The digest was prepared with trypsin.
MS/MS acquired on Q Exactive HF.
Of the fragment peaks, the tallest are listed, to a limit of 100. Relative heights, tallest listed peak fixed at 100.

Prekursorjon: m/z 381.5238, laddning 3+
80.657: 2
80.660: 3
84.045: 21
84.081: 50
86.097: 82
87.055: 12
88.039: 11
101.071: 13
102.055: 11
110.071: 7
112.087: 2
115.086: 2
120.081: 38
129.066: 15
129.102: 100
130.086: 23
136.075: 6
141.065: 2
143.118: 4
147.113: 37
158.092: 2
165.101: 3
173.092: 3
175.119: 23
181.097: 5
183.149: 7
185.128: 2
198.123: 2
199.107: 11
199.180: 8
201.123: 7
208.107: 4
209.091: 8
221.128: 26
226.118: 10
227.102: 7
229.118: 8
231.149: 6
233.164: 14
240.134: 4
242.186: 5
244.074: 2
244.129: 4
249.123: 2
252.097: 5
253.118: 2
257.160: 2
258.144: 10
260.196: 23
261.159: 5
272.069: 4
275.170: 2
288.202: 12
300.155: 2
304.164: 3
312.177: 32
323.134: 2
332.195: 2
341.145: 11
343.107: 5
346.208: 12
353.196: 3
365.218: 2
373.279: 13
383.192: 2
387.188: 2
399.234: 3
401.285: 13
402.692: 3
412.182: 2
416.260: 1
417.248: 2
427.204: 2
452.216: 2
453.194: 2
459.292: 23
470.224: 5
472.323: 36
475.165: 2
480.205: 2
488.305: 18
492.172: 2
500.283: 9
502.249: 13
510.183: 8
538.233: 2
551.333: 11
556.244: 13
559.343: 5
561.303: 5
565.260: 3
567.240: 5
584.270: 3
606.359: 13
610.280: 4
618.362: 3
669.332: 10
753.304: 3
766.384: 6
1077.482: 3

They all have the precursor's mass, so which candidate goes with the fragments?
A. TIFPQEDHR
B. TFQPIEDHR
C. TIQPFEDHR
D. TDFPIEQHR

Option B: TFQPIEDHR. The matched b and y ions number 4 for A, 7 for B, 4 for C and 2 for D.

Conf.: near certain, 99%
Marked peaks: imm. L/I at 86.097, imm. F at 120.081, y2 at 312.177, a2 at 221.128, y1 at 175.119, imm. E-H2O at 84.045, y4 at 556.244, imm. Q at 101.071, imm. E at 102.055, imm. D at 88.039, y5 at 669.332, imm. H at 110.071, y6 at 766.384, y1-NH3 at 158.092, imm. R-NH3 at 112.087, b2 at 249.123, y4-H2O at 538.233, y3 at 427.204
Likely interfering peptide: DKPENADLLK, 3+, precursor 381.54. Ions: y1 at 147.113, b2 at 244.129, y2 at 260.196, y3 at 373.279, b4 at 470.224, y4 at 488.305, y5 at 559.343, b5 at 584.270